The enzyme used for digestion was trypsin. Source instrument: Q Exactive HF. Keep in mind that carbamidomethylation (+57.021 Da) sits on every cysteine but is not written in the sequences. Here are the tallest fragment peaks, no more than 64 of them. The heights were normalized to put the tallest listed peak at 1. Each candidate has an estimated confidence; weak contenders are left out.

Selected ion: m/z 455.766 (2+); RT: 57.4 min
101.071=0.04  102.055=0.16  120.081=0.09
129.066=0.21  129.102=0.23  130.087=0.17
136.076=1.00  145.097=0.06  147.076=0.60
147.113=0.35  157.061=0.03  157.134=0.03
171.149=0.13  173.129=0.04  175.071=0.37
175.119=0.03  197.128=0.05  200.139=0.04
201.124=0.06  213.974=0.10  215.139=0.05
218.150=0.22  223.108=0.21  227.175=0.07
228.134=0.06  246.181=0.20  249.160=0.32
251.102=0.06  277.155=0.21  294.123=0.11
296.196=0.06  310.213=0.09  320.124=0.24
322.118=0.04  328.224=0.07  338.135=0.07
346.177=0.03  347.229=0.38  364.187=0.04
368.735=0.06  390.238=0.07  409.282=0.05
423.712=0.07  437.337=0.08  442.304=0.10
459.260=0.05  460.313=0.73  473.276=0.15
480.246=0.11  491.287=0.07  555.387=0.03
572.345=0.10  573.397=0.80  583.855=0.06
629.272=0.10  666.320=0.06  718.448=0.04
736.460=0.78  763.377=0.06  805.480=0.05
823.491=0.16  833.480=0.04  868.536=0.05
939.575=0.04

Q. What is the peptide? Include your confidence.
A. SSYILTVK, very strong, 99%

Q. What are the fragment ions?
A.
ion	m/z
y1-H2O	129.102
y1-NH3	130.087
Y immonium	136.076
a2	147.076
y1	147.113
b2-H2O	157.061
TV-CO internal	173.129
b2	175.071
LT-H2O internal	197.128
TV internal	201.124
LT internal	215.139
SY-CO internal	223.108
IL internal	227.175
y2	246.181
YI-CO internal	249.160
SY internal	251.102
YI internal	277.155
ILT-H2O internal	310.213
b3-H2O	320.124
ILT internal	328.224
b3	338.135
SYI-H2O internal	346.177
y3	347.229
SYI internal	364.187
y6 2+	368.735
YIL internal	390.238
y4-H2O	442.304
y4	460.313
YILT internal	491.287
y5-H2O	555.387
y5	573.397
y6-H2O	718.448
y6	736.460
y7-H2O	805.480
y7	823.491

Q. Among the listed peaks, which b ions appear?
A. b2 and b3.

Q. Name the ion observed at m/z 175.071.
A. The signal at m/z 175.071 corresponds to b2, namely the first 2 residues (SS), charge 1+.